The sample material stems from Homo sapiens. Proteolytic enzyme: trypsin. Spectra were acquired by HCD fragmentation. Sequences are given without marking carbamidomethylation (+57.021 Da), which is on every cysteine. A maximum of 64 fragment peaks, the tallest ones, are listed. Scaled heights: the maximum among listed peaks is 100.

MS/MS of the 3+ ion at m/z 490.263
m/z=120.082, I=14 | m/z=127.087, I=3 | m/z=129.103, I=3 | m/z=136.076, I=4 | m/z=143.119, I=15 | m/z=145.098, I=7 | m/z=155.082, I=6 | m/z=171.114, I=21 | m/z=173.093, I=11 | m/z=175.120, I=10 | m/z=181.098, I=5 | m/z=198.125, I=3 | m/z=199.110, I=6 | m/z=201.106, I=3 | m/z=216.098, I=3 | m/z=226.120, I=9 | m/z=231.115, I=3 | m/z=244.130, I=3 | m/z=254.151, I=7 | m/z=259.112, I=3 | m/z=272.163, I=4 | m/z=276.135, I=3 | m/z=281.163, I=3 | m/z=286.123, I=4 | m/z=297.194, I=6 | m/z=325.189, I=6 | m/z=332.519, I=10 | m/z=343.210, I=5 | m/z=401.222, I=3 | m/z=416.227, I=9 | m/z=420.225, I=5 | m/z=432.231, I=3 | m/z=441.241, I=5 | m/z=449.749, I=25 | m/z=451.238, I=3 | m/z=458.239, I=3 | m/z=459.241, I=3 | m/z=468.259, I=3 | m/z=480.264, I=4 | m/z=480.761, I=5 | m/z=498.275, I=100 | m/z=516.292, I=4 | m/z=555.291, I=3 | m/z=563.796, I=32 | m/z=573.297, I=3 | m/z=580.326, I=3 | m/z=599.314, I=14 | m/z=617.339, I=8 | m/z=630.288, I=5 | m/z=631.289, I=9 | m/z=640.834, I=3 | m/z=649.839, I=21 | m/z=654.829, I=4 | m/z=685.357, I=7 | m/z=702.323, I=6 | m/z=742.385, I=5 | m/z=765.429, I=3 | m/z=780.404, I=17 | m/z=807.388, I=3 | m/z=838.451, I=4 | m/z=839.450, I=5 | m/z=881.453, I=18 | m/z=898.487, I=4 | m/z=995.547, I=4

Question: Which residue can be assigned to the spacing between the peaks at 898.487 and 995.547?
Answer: The interval measures 97.060 and matches proline (P), residue mass 97.053.

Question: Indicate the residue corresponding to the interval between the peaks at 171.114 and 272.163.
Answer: Between the peaks lies a gap of 101.049, matching threonine (T), for which the residue mass is 101.048.

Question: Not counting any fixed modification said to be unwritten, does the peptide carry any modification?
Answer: No modification to report.

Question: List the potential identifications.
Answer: VATAMPPGTARPGSR
Chance of being right: 0.99
Runners-up: none close

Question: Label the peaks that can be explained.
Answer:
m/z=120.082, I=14 n/a | m/z=127.087, I=3 int(PG-CO) | m/z=129.103, I=3 n/a | m/z=136.076, I=4 n/a | m/z=143.119, I=15 a2 | m/z=145.098, I=7 int(AT-CO) | m/z=155.082, I=6 int(PG) | m/z=171.114, I=21 b2 | m/z=173.093, I=11 int(AT) | m/z=175.120, I=10 y1 | m/z=181.098, I=5 n/a | m/z=198.125, I=3 n/a | m/z=199.110, I=6 n/a | m/z=201.106, I=3 n/a | m/z=216.098, I=3 n/a | m/z=226.120, I=9 int(ATA-H2O) | m/z=231.115, I=3 n/a | m/z=244.130, I=3 int(ATA) | m/z=254.151, I=7 b3-H2O | m/z=259.112, I=3 n/a | m/z=272.163, I=4 b3 | m/z=276.135, I=3 n/a | m/z=281.163, I=3 n/a | m/z=286.123, I=4 n/a | m/z=297.194, I=6 n/a | m/z=325.189, I=6 b4-H2O | m/z=332.519, I=10 n/a | m/z=343.210, I=5 n/a | m/z=401.222, I=3 y8 2+ | m/z=416.227, I=9 y4 | m/z=420.225, I=5 n/a | m/z=432.231, I=3 n/a | m/z=441.241, I=5 n/a | m/z=449.749, I=25 y9 2+ | m/z=451.238, I=3 n/a | m/z=458.239, I=3 n/a | m/z=459.241, I=3 n/a | m/z=468.259, I=3 n/a | m/z=480.264, I=4 n/a | m/z=480.761, I=5 n/a | m/z=498.275, I=100 y10 2+ | m/z=516.292, I=4 n/a | m/z=555.291, I=3 n/a | m/z=563.796, I=32 y11 2+ | m/z=573.297, I=3 n/a | m/z=580.326, I=3 int(PPGTAR) | m/z=599.314, I=14 y12 2+ | m/z=617.339, I=8 n/a | m/z=630.288, I=5 n/a | m/z=631.289, I=9 n/a | m/z=640.834, I=3 y13-H2O 2+ | m/z=649.839, I=21 y13 2+ | m/z=654.829, I=4 n/a | m/z=685.357, I=7 y14 2+ | m/z=702.323, I=6 n/a | m/z=742.385, I=5 n/a | m/z=765.429, I=3 n/a | m/z=780.404, I=17 n/a | m/z=807.388, I=3 n/a | m/z=838.451, I=4 n/a | m/z=839.450, I=5 n/a | m/z=881.453, I=18 n/a | m/z=898.487, I=4 y9 | m/z=995.547, I=4 y10

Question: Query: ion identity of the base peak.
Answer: m/z 498.275: y10 2+, the last 10 residues (PPGTARPGSR), charge 2+.

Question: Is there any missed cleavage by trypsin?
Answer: None present.

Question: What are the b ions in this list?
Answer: b2 and b3.

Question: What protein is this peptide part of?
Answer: Intraflagellar transport protein 74 homolog (IFT74, Q96LB3), residues 37 to 51.